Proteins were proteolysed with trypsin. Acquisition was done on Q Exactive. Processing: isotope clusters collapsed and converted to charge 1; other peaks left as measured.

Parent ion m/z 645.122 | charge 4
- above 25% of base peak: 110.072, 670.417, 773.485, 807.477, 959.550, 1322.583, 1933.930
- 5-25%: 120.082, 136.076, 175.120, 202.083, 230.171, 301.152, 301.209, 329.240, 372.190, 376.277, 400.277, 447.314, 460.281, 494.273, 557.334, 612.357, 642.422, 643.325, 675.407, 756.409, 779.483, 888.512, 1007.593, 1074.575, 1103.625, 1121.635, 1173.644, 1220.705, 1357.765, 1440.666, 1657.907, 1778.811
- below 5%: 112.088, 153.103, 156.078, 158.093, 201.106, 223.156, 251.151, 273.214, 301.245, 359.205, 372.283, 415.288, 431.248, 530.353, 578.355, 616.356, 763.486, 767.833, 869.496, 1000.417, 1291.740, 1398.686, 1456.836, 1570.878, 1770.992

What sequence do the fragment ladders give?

The precursor at m/z 645.122 with charge 4+ has a neutral mass of 2576.459 Da.

y series read C-terminus first; origin at water plus a proton (19.018):
y1 175.120: +156.102 = R
y3 359.205: +184.085 = a gap, perhaps P + S
y5 773.485: +414.280 = a gap, perhaps G + K(+229.16)
y6 888.512: +115.027 = maybe D
y7 959.550: +71.038 = A
y8 1074.575: +115.025 = D
y9 1173.644: +99.069 = V
y11 1357.765: +184.121 = a gap, perhaps A + L/I
y12 1456.836: +99.071 = V
y13 1570.878: +114.042 = N
y14 1657.907: +87.029 = S
y15 1770.992: +113.085 = L/I
Remaining mass between the last y ion and MH+: 806.47 = an unread stretch

Start at 1.007 (a proton) and follow the b series from the N-terminus:
b1 329.240: +328.233 = V with the terminal +229.16
b2 460.281: +131.041 = M
b3 557.334: +97.053 = P
b4 670.417: +113.083 = L/I
b5 807.477: +137.060 = H
b7 1007.593: +200.116 = a gap, perhaps L/I + S, or T + V
b8 1121.635: +114.042 = N
b9 1220.705: +99.070 = V
b10 1291.740: +71.035 = A

The complement of y 1173.644 lies 113.09 from b 1291.740: L/I

Partial sequence: [TMT6plex]-VMPLHLSNVALVDA[115.027][414.280][184.085]R. Mass does not tell L from I, so L stands for either.

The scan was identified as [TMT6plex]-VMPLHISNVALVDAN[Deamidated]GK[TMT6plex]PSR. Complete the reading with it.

- N[Deamidated]: calculated 115.027, observed 115.027
- GK[TMT6plex]: calculated 414.279, observed 414.280
- PS: calculated 184.085, observed 184.085
Peptide mass: 2576.451 Da (calculated).

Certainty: high
Peak identities:
y1	175.120
y3	359.205
y5	773.485
y6	888.512
y7	959.550
y8	1074.575
y9	1173.644
y11	1357.765
y12	1456.836
y13	1570.878
y14	1657.907
y15	1770.992
b1	329.240
b2	460.281
b3	557.334
b4	670.417
b5	807.477
b7	1007.593
b8	1121.635
b9	1220.705
b10	1291.740
y1-NH3	158.093
b8-H2O	1103.625
a1	301.245
a4	642.422
a5	779.483
internal-SN	202.083
internal-LH-CO	223.156
internal-LH	251.151
internal-SNV	301.152
internal-SNVA	372.190
internal-GK[TMT6plex]	415.288
H immonium	110.072
R-NH3 immonium	112.088
tag ion	230.171